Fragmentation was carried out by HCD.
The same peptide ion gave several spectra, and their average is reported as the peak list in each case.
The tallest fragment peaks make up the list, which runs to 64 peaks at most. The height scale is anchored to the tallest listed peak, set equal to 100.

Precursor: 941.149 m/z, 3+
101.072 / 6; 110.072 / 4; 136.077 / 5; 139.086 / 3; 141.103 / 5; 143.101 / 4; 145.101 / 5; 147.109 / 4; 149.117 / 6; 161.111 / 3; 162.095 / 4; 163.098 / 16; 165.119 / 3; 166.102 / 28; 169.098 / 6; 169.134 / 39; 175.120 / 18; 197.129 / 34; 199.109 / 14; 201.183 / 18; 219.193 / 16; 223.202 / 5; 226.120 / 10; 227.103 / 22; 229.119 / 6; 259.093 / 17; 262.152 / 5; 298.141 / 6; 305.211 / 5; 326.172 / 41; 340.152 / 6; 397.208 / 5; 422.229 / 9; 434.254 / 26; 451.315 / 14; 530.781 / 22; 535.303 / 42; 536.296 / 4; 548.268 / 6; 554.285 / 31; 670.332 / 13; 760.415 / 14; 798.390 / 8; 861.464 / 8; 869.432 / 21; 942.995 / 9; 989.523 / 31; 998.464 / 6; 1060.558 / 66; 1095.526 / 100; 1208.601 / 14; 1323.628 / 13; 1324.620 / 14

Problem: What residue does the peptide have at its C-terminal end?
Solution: R, arginine.

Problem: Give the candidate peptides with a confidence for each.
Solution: [+304.2054]-ETPQTQAPVEIDIPEAQGGFFSR, probability 99%

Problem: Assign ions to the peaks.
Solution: 1095.53 (y10); 1060.56 (b7); 535.30 (b2); 326.17 (internal-PVE); 169.13 (internal-PV-CO); 197.13 (internal-PV); 989.52 (b6); 554.29 (internal-PVEID); 434.25 (b1); 227.10 (internal-PE); 869.43 (y8); 175.12 (y1); 760.42 (b4); 199.11 (internal-TP); 1208.60 (y11); 1324.62 (y12 M+1); 1323.63 (y12); 670.33 (y6); 226.12 (internal-PQ); 798.39 (y7); 861.46 (b5); 169.10 (internal-AP); 229.12 (internal-VE); 548.27 (y10²⁺); 998.46 (y9); 101.07 (immonium Q); 298.14 (internal-PEA); 141.10 (internal-AP-CO); 305.21 (cleaved tag); 262.15 (y2); 397.21 (internal-APVE)

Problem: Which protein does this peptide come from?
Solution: UPF0718 protein YraQ (yraQ, P45468), residues 197 to 219.